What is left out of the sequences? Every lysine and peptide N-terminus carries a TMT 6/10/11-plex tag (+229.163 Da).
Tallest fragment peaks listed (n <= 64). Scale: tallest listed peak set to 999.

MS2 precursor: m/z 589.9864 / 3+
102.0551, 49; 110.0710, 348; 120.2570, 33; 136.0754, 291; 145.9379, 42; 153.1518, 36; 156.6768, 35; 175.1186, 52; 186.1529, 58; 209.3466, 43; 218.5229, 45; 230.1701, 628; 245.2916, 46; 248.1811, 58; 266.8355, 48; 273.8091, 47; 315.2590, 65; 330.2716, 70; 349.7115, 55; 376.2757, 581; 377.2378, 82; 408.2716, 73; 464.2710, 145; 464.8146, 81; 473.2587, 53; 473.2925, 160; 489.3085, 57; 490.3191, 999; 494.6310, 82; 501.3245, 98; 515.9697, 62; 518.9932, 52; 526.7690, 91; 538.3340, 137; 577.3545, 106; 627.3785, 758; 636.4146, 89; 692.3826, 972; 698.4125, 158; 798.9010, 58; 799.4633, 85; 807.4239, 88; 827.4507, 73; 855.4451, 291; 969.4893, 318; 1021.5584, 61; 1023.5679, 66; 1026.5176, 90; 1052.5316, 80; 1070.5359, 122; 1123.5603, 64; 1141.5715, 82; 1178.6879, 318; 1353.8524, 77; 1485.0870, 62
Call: FSLDYNTAHNK
Certainty: very strong
Mods: only the fixed ones | Molecular formula: C74[13C]8H124N18[15N]2O23 | Monoisotopic mass: 1766.9357 Da | Residues whose order the peaks leave open: none
Fragment assignments: y2 at 490.3191, b4 at 692.3826, y3 at 627.3785, cleaved tag at 230.1701, y1 at 376.2757, imm(H) at 110.0710, b6 at 969.4893, imm(Y) at 136.0754, b5 at 855.4451, y2-NH3 at 473.2925, y4 at 698.4125, b2 at 464.2710, b7 at 1070.5359, b3 at 577.3545, y5 at 799.4633, b8 at 1141.5715, b1 at 377.2378, b7-H2O at 1052.5316, a5 at 827.4507, b8-H2O at 1123.5603, y4^2 at 349.7115

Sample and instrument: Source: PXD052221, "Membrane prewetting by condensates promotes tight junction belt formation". Sample organism: Canis lupus familiaris. The sample was digested using trypsin. Acquired on Orbitrap Fusion Lumos.